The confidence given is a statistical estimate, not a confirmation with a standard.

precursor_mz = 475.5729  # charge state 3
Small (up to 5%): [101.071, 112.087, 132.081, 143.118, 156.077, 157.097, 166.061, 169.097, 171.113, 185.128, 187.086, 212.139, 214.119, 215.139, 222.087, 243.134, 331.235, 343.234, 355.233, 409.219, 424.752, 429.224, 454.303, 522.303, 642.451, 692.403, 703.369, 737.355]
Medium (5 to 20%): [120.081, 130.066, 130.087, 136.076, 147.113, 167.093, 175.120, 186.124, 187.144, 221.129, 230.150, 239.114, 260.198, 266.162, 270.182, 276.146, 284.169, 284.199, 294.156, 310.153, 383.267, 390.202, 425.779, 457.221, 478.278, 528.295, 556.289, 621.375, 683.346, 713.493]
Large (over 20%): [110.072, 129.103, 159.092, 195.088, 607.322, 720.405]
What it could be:
  HGVYVWGENVHK	99%
Theoretical neutral mass: 1423.6997 Da | Precursor error: -2.0 ppm | Share of listed intensity explained: 48% | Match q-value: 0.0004 | Protein: Methylthioribulose-1-phosphate dehydratase (mde-1, Q7SF46) | Taxon: Neurospora crassa | Measured neutral mass: 1423.697 Da | Order not fixed by the main ion series: H1-G2, G7-V10
Interpreted peaks: imm(H) at 110.072; y(1)-H2O at 129.103; y(1)-NH3 at 130.087; imm(Y) at 136.076; y(1) at 147.113; imm(W) at 159.092; a(2) at 167.093; b(2) at 195.088; a(3) at 266.162; b(3)-H2O at 276.146; y(2) at 284.169; b(3) at 294.156; a(4) at 429.224; b(4) at 457.221; a(5) at 528.295; b(5) at 556.289; y(6) at 683.346

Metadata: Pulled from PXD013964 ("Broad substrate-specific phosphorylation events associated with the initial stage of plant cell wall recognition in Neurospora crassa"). The biological source of the sample is Neurospora crassa. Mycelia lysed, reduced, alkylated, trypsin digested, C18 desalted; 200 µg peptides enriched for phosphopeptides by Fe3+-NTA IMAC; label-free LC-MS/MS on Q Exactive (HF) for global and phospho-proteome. Sample details: strain: FGSC 2489; genotype: wild type; medium: Vogel's salts, pre-grown on 2% sucrose; treatment: D-galacturonic acid + L-rhamnose; dose: 1 mM each; time: 2 minute. The peptides come from proteins digested with trypsin.